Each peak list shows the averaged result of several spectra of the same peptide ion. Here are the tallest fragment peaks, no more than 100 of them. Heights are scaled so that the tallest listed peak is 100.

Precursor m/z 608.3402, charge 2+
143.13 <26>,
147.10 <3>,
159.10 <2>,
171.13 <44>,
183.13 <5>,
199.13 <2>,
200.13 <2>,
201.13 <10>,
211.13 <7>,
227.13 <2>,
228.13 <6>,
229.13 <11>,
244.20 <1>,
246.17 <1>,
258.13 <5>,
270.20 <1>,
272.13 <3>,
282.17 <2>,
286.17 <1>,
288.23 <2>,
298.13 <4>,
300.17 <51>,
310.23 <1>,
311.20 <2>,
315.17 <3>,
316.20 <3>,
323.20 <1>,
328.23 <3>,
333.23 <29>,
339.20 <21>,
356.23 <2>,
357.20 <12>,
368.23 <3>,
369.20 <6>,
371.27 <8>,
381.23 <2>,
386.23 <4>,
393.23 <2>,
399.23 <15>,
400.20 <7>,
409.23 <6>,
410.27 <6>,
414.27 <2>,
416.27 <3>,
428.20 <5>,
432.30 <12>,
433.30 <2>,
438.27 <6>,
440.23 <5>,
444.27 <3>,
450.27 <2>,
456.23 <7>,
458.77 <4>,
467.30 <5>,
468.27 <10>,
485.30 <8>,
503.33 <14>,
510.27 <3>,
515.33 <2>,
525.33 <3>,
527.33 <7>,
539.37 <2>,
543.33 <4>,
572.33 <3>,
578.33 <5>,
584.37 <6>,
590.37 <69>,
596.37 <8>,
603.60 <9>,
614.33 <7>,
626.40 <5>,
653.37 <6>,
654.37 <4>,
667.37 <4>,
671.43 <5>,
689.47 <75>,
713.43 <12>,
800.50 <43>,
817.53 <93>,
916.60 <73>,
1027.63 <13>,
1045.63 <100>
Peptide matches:
#1 AVEVQVSAVWK, firm
Monoisotopic mass: 1214.6659 Da
Order taken from the database: A1-V2
Marked peaks: 143.13 = a2; 147.10 = y1; 159.10 = Imm-W; 171.13 = b2; 272.13 = a3; 282.17 = b3-H2O; 300.17 = b3; 315.17 = y2-H2O; 333.23 = y2; 371.27 = a4; 381.23 = b4-H2O; 399.23 = b4; 409.23 = y7 2+; 432.30 = y3; 433.30 = y3 13C; 458.77 = y8 2+; 485.30 = y4-H2O; 503.33 = y4; 510.27 = b5-NH3; 527.33 = b5; 572.33 = y5-H2O; 590.37 = y5; 626.40 = b6; 671.43 = y6-H2O; 689.47 = y6; 713.43 = b7; 800.50 = y7-NH3; 817.53 = y7; 916.60 = y8; 1027.63 = y9-H2O; 1045.63 = y9

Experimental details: The origin of the sample is Rattus norvegicus. Which fragmentation method? CID. Low-resolution MS/MS; allow 0.5 m/z on fragment masses.